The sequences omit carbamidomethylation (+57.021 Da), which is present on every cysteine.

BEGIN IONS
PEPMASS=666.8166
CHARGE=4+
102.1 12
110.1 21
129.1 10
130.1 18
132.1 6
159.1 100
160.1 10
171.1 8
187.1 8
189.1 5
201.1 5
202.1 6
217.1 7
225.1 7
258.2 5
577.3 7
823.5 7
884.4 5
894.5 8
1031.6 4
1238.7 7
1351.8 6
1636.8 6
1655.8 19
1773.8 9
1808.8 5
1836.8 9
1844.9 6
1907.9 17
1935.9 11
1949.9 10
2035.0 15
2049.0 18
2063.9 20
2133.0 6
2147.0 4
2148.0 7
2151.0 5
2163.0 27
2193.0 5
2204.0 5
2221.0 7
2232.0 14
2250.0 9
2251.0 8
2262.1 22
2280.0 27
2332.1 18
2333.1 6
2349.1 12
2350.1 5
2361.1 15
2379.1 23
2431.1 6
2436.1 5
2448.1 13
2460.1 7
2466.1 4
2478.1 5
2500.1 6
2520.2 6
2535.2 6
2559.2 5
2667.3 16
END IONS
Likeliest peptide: EKDGETSGSQEDQLCTALVNQLNK, probability 90%
Formula: C107H178N32O45S; Calculated mass: 2663.2345 Da; Precursor error: +1.1 ppm; Explained intensity: 20%; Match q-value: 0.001; Protein: E3 ubiquitin-protein ligase UBR4 (UBR4, Q5T4S7); Residues: 3378-3401; Protein's organism: Homo sapiens
Assigned peaks:
2163.0  b20
130.1  y1-NH3 or b2^2+
2049.0  b19
102.1  a1
1949.9  b18
129.1  y1-H2O
1836.8  b17
1773.8  y15
187.1  b3^2+
823.5  y14^2+
2535.2  y23
2500.1  b23-H2O
258.2  b2

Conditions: The sample under study is from Homo sapiens. The protease here was trypsin. Mass spectrometer: Q Exactive. Expect fragment mass errors of up to 0.5 m/z.